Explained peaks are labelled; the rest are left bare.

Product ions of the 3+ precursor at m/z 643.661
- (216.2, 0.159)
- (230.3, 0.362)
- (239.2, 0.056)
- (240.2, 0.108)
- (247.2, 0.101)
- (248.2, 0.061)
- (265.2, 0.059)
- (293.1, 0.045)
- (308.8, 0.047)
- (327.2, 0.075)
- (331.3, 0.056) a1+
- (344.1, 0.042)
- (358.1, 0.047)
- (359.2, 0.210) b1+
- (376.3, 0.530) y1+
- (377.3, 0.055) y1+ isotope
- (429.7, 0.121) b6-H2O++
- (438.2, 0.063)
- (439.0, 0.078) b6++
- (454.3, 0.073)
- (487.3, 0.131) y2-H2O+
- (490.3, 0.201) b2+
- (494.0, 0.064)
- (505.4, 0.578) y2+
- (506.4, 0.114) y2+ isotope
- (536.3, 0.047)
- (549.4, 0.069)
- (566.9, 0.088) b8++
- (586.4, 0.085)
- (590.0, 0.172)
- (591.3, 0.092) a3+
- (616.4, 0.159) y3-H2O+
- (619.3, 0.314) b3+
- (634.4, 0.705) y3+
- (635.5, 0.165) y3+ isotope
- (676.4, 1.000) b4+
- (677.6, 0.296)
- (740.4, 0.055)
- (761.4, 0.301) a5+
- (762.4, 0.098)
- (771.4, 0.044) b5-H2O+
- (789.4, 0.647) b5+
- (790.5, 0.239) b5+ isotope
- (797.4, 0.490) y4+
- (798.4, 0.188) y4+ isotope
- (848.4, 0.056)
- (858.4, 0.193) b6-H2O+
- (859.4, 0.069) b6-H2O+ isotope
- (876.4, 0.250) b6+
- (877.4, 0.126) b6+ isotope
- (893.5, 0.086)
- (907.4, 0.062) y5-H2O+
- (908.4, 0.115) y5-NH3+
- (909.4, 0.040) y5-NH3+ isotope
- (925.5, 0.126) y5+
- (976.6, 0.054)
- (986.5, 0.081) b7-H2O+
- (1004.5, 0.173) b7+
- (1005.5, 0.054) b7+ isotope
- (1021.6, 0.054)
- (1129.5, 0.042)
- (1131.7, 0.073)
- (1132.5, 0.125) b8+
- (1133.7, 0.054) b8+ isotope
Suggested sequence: [+229.1629]-EMEGLSQQYEEK[+229.1629] (near certain)
Chemical formula: C77[13C]8H135N17[15N]2O29S
Explained intensity: 76%
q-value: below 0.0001
Protein: Myosin-11 (Myh11, O08638)
Taxon: Mus musculus
Order not fixed by the main ion series: none

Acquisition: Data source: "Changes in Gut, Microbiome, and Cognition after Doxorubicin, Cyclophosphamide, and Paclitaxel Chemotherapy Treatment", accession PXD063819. The sample originates from Mus musculus. Mice were treated with chemotherapy (doxorubicin, cyclophosphamide and paclitaxel) to relate intestinal inflammation, gut microbiome changes and cognitive changes. Proteins were quantified in one TMT multiplex combining treated and control samples, split into basic-pH super-fractions. Cleaved with trypsin. Acquisition was done on Orbitrap Eclipse. Fragments were measured at unit resolution, so match them within 0.5 m/z.